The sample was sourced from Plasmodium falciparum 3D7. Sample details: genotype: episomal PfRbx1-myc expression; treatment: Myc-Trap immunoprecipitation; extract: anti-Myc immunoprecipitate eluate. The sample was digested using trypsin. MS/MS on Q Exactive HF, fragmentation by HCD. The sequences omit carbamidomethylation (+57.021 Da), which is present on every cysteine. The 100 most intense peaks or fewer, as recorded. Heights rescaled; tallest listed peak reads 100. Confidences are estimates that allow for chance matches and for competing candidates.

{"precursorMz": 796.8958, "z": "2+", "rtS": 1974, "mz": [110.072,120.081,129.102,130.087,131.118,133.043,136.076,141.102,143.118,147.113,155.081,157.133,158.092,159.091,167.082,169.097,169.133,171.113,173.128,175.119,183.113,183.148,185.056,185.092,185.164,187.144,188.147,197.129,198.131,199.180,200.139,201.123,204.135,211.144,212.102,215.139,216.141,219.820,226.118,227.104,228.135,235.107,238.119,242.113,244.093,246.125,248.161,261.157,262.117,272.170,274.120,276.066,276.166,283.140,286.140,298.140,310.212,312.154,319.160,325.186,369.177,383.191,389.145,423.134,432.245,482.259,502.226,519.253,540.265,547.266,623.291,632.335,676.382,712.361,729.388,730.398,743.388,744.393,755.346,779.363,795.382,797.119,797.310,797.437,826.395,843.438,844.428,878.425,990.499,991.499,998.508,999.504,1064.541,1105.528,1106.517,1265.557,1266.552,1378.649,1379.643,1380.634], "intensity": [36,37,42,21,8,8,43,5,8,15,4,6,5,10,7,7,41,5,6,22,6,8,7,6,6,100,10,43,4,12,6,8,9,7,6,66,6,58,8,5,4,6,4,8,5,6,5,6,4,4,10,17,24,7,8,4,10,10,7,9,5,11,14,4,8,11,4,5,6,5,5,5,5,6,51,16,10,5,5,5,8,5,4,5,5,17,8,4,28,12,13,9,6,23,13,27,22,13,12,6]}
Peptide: TIICDFNPLNETR, 90%
Monoisotopic mass: 1591.7664 Da
Cleavages seen: 10 of 12
Protein: Deoxyribodipyrimidine photo-lyase (PF3D7_0513600, Q8I0W8)
Location: 723-735
Protein's organism: Plasmodium falciparum
Measured neutral mass: 1591.777 Da
Order taken from the database: T1-I2, N10-E11
Assignments: 175.119 y1, 276.166 y2, 519.253 y4, 632.335 y5, 729.388 y6, 843.438 y7, 990.499 y8, 1105.528 y9, 1265.557 y10, 1378.649 y11, 215.139 b2, 158.092 y1-NH3, 502.226 y4-NH3, 712.361 y6-NH3, 197.129 b2-H2O, 310.212 b3-H2O, 187.144 a2, 183.148 internal PL-CO, 200.139 internal LN-CO, 211.144 internal PL, 212.102 internal NP, 228.135 internal LN, 244.093 internal NE, 246.125 internal IC-CO, 262.117 internal FN, 274.120 internal IC, 276.066 internal CD, 325.186 internal NPL, 423.134 internal CDF, 120.081 F immonium, 133.043 C(cam) immonium, 188.147 a2 13C, 198.131 b2-H2O 13C, 216.141 b2 13C, 991.499 y8 13C, 1266.552 y10 13C, 1379.643 y11 13C